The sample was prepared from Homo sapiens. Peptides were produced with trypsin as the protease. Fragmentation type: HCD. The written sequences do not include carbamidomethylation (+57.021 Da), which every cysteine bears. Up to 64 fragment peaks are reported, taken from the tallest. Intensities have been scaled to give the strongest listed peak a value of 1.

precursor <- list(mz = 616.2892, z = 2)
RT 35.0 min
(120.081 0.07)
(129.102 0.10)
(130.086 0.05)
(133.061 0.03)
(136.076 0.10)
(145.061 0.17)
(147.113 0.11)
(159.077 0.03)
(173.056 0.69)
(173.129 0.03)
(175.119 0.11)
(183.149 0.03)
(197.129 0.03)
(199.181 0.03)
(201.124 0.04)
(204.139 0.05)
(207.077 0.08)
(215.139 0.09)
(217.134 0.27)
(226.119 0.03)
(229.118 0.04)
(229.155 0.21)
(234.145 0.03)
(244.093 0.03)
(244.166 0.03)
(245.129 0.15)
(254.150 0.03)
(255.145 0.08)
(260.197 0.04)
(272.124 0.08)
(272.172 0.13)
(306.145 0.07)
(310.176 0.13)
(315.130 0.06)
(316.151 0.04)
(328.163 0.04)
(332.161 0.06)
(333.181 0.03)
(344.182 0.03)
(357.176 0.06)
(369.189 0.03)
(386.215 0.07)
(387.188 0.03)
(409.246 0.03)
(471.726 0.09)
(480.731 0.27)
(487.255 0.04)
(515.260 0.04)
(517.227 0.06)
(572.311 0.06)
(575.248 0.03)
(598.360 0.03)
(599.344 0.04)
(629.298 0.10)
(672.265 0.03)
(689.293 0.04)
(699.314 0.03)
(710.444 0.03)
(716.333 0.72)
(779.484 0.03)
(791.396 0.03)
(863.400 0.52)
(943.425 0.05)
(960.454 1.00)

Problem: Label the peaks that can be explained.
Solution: 120.081 Imm-F; 145.061 a1; 173.056 b1; 175.119 y1; 197.129 int(VP); 217.134 int(PF-CO); 244.093 int(NE); 245.129 int(PF); 255.145 y2-NH3; 272.124 b2; 272.172 y2; 306.145 y5-H2O 2+; 332.161 int(PFS); 369.189 y3-NH3; 386.215 y3; 471.726 y8-H2O 2+; 480.731 y8 2+; 515.260 y4; 575.248 int(PFSNE); 629.298 y5; 689.293 int(PFSNEN); 699.314 b6-H2O; 716.333 y6; 863.400 y7; 943.425 y8-NH3; 960.454 y8

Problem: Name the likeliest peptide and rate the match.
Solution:
1) [Carbamyl]-EVPFSNENPR, 99%

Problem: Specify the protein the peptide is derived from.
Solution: Phosphatidylinositol 3,4,5-trisphosphate 5-phosphatase 1 (INPP5D, Q92835), residues 142 to 151.

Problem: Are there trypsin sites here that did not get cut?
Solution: No, none.

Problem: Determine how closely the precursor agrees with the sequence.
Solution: theoretical_mz=616.2887; error=+0.8 ppm.

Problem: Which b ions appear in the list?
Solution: b1 and b2.